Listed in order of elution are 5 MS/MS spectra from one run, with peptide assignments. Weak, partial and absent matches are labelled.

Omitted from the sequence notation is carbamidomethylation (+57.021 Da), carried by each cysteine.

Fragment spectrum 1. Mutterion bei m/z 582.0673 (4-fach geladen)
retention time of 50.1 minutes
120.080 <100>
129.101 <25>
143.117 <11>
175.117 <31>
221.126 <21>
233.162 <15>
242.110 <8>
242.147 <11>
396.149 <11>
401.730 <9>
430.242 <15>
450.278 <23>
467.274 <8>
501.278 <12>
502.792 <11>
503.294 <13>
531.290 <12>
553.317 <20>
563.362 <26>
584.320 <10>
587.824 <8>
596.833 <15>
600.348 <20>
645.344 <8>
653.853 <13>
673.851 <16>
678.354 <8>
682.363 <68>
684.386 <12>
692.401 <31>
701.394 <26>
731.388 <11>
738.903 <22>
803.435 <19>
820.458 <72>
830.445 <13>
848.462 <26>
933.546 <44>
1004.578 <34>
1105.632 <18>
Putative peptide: GLKMAVTFIGNSTAIQELFKR selected as M+1
How sure: 90%
Order taken from the database: G1-M4, F19-K20
Fragment matches:
120.080 <100> <imm(F)>
129.101 <25> <unassigned>
143.117 <11> <a2>
175.117 <31> <y1>
221.126 <21> <unassigned>
233.162 <15> <unassigned>
242.110 <8> <unassigned>
242.147 <11> <int(IQ)>
396.149 <11> <unassigned>
401.730 <9> <y6-H2O^2+>
430.242 <15> <b4>
450.278 <23> <y3>
467.274 <8> <y7^2+>
501.278 <12> <b5>
502.792 <11> <y8^2+>
503.294 <13> <y8^2+ M+1>
531.290 <12> <unassigned>
553.317 <20> <y9^2+>
563.362 <26> <y4>
584.320 <10> <unassigned>
587.824 <8> <y10-H2O^2+>
596.833 <15> <y10^2+>
600.348 <20> <b6>
645.344 <8> <y11-NH3^2+>
653.853 <13> <y11^2+>
673.851 <16> <y12-NH3^2+>
678.354 <8> <unassigned>
682.363 <68> <y12^2+>
684.386 <12> <unassigned>
692.401 <31> <y5>
701.394 <26> <b7>
731.388 <11> <unassigned>
738.903 <22> <y13^2+>
803.435 <19> <y6-NH3>
820.458 <72> <y6>
830.445 <13> <b8-H2O>
848.462 <26> <b8>
933.546 <44> <y7>
1004.578 <34> <y8>
1105.632 <18> <y9>

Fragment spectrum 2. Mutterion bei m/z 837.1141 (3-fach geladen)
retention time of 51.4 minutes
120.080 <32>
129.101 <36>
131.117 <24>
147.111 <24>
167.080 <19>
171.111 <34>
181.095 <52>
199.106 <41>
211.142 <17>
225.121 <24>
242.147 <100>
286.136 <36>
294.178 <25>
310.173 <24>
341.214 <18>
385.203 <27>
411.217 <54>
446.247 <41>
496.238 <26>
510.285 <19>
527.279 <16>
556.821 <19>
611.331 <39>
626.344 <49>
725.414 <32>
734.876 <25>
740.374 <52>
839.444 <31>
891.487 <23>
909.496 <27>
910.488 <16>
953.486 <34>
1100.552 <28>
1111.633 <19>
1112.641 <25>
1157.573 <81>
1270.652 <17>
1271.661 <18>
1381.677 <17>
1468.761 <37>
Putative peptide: LQVGEVVTTIPTIGFNVETVTYK selected as M+1
How sure: 90%
Order taken from the database: L1-Q2, G4-E5, T8-I10, P11-T12
Fragment matches:
120.080 <32> <imm(F)>
129.101 <36> <y1-H2O>
131.117 <24> <unassigned>
147.111 <24> <y1>
167.080 <19> <unassigned>
171.111 <34> <int(IG)>
181.095 <52> <int(PT-H2O)>
199.106 <41> <int(PT)>
211.142 <17> <int(IP)>
225.121 <24> <b2-NH3>
242.147 <100> <b2>
286.136 <36> <int(VGE)>
294.178 <25> <unassigned>
310.173 <24> <y2>
341.214 <18> <b3>
385.203 <27> <int(VGEV)>
411.217 <54> <y3>
446.247 <41> <unassigned>
496.238 <26> <unassigned>
510.285 <19> <y4>
527.279 <16> <b5>
556.821 <19> <unassigned>
611.331 <39> <y5>
626.344 <49> <b6>
725.414 <32> <b7>
734.876 <25> <y13^2+>
740.374 <52> <y6>
839.444 <31> <y7>
891.487 <23> <unassigned>
909.496 <27> <b9-H2O>
910.488 <16> <b9-NH3>
953.486 <34> <y8>
1100.552 <28> <y9>
1111.633 <19> <unassigned>
1112.641 <25> <unassigned>
1157.573 <81> <y10>
1270.652 <17> <y11>
1271.661 <18> <y11 M+1>
1381.677 <17> <unassigned>
1468.761 <37> <y13>

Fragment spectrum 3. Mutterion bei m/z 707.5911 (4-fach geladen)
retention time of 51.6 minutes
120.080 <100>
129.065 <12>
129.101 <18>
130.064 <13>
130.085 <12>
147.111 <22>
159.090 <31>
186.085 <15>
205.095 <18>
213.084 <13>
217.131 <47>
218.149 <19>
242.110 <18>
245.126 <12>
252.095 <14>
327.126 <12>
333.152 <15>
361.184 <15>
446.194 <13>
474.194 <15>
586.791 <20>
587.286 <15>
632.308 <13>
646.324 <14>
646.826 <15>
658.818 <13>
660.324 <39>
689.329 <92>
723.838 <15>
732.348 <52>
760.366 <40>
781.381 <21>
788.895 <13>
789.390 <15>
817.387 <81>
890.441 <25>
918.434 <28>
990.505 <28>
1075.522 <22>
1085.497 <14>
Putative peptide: SGPFGQLFRPDNFIFGQTGAGNNWAK selected as M+1
How sure: 65%
Runners-up: SGPFGQLFRPDNFIFGQ[Deamidated]TGAGNNWAK 25%
Fragment matches for the first candidate:
120.080 <100> <imm(F)>
129.065 <12> <int(GA)>
129.101 <18> <y1-H2O>
130.064 <13> <unassigned>
130.085 <12> <y1-NH3>
147.111 <22> <y1>
159.090 <31> <imm(W)>
186.085 <15> <int(GQ)>
205.095 <18> <int(FG)>
213.084 <13> <int(PD)>
217.131 <47> <int(PF-CO)>
218.149 <19> <y2>
242.110 <18> <b3>
245.126 <12> <int(PF)>
252.095 <14> <unassigned>
327.126 <12> <int(PDN)>
333.152 <15> <int(FGQ)>
361.184 <15> <unassigned>
446.194 <13> <b5>
474.194 <15> <int(PDNF)>
586.791 <20> <unassigned>
587.286 <15> <unassigned>
632.308 <13> <y5>
646.324 <14> <unassigned>
646.826 <15> <unassigned>
658.818 <13> <b12^2+>
660.324 <39> <unassigned>
689.329 <92> <y6>
723.838 <15> <b13-NH3^2+>
732.348 <52> <b13^2+>
760.366 <40> <y7>
781.381 <21> <unassigned>
788.895 <13> <b14^2+>
789.390 <15> <b14^2+ M+1>
817.387 <81> <y8>
890.441 <25> <unassigned>
918.434 <28> <y9>
990.505 <28> <b9>
1075.522 <22> <unassigned>
1085.497 <14> <y11-H2O>

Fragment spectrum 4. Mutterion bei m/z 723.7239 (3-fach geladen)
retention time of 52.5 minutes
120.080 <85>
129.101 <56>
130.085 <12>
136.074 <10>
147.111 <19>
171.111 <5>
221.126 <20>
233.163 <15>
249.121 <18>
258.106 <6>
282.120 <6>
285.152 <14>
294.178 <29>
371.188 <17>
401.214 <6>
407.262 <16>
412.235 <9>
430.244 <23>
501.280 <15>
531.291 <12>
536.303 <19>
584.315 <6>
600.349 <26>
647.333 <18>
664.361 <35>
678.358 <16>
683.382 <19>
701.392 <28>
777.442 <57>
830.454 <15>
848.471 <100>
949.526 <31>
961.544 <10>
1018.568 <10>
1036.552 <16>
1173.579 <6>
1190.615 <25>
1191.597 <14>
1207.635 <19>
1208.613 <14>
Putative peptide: GLKMAVTFIGN[Deamidated]STAIQELFK
How sure: 65%
Runners-up: GLKMAVTFIGNSTAIQELFK selected as M+1 35%
Fragment matches for the first candidate:
120.080 <85> <imm(F)>
129.101 <56> <y1-H2O>
130.085 <12> <y1-NH3>
136.074 <10> <unassigned>
147.111 <19> <y1>
171.111 <5> <b2>
221.126 <20> <int(TF-CO)>
233.163 <15> <unassigned>
249.121 <18> <int(TF)>
258.106 <6> <int(QE)>
282.120 <6> <unassigned>
285.152 <14> <unassigned>
294.178 <29> <y2>
371.188 <17> <int(IQE)>
401.214 <6> <unassigned>
407.262 <16> <y3>
412.235 <9> <b4-H2O>
430.244 <23> <b4>
501.280 <15> <b5>
531.291 <12> <unassigned>
536.303 <19> <y4>
584.315 <6> <unassigned>
600.349 <26> <b6>
647.333 <18> <y5-NH3>
664.361 <35> <y5>
678.358 <16> <unassigned>
683.382 <19> <b7-H2O>
701.392 <28> <b7>
777.442 <57> <y6>
830.454 <15> <b8-H2O>
848.471 <100> <unassigned>
949.526 <31> <y8>
961.544 <10> <b9>
1018.568 <10> <b10>
1036.552 <16> <y9>
1173.579 <6> <unassigned>
1190.615 <25> <unassigned>
1191.597 <14> <unassigned>
1207.635 <19> <unassigned>
1208.613 <14> <y11>

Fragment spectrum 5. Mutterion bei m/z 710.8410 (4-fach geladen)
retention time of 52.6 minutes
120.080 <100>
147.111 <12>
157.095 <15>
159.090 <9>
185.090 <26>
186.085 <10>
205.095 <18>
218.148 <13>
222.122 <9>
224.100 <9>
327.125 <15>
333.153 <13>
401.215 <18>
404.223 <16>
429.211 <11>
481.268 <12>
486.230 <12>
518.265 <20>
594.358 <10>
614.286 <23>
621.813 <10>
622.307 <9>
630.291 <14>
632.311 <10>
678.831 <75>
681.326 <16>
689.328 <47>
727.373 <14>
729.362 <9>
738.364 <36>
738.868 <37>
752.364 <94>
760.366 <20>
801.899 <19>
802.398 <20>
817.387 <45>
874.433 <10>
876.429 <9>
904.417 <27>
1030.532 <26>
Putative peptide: [Acetyl]-SGPFGQIFRPDNFVFGQSGAGNNWAK
How sure: 90%
Order taken from the database: S1-Q17
Fragment matches:
120.080 <100> <imm(F)>
147.111 <12> <y1>
157.095 <15> <unassigned>
159.090 <9> <imm(W)>
185.090 <26> <unassigned>
186.085 <10> <int(GAG)>
205.095 <18> <unassigned>
218.148 <13> <y2>
222.122 <9> <unassigned>
224.100 <9> <unassigned>
327.125 <15> <int(PDN)>
333.153 <13> <int(FGQ)>
401.215 <18> <unassigned>
404.223 <16> <y3>
429.211 <11> <unassigned>
481.268 <12> <unassigned>
486.230 <12> <unassigned>
518.265 <20> <y4>
594.358 <10> <unassigned>
614.286 <23> <b11-NH3^2+>
621.813 <10> <unassigned>
622.307 <9> <unassigned>
630.291 <14> <unassigned>
632.311 <10> <y5>
678.831 <75> <unassigned>
681.326 <16> <unassigned>
689.328 <47> <y6>
727.373 <14> <unassigned>
729.362 <9> <unassigned>
738.364 <36> <unassigned>
738.868 <37> <unassigned>
752.364 <94> <unassigned>
760.366 <20> <y7>
801.899 <19> <unassigned>
802.398 <20> <unassigned>
817.387 <45> <y8>
874.433 <10> <unassigned>
876.429 <9> <unassigned>
904.417 <27> <y9>
1030.532 <26> <unassigned>

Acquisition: Material from Homo sapiens was analysed. The sample was digested using trypsin. Precursor fragmentation: HCD.